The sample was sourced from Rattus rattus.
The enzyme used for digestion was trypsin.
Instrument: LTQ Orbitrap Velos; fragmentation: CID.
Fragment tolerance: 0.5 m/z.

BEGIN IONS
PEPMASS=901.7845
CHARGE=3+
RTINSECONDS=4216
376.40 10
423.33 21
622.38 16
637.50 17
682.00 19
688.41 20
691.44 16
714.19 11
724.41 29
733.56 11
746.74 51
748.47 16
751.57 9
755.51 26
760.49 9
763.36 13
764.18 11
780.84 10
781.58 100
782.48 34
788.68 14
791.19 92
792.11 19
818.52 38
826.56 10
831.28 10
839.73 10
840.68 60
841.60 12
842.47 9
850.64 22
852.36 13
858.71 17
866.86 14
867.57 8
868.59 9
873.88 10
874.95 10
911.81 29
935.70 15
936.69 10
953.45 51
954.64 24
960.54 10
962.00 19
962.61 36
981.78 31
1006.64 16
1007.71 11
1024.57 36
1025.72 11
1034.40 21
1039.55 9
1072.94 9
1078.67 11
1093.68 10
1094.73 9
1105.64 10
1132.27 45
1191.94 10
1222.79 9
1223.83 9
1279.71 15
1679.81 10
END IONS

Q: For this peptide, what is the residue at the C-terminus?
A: R = arginine.

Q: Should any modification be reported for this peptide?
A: Yes, modified as follows: an iTRAQ 8-plex tag on the N-terminus and oxidation on M22.

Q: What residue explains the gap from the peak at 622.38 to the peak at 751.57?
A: The gap amounts to 129.19; the matching residue is glutamate (E) at residue mass 129.04.

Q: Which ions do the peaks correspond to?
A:
423.33: y3
637.50: y5
724.41: y6
781.58: y7
953.45: y9
1024.57: y10
376.40: b1
622.38: b3
751.57: b4
850.64: b5
1093.68: b7
1222.79: b8
1279.71: b9
755.51: b11(2+)
791.19: b12(2+)
1679.81: b13
840.68: b13(2+)
911.81: b15(2+)
962.00: b16(2+)
1034.40: b18(2+)
1191.94: b21(2+)
1006.64: y10-18
733.56: b4-18
746.74: b11-18(2+)
981.78: b17-18(2+)
1132.27: b20-18(2+)
782.48: y7 M+1
954.64: y9 M+1
1007.71: y10-18 M+1
1025.72: y10 M+1
1223.83: b8 M+1

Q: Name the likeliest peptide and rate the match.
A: (itraq8)-AFVEVNEEGTEAVAATGSTITM(ox)R - 98%

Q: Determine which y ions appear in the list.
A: y3, y5, y6, y7, y9 and y10.

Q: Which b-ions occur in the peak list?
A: b1, b3, b4, b5, b7, b8, b9, b11, b12, b13, b15, b16, b18 and b21.

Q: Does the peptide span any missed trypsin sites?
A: It has none.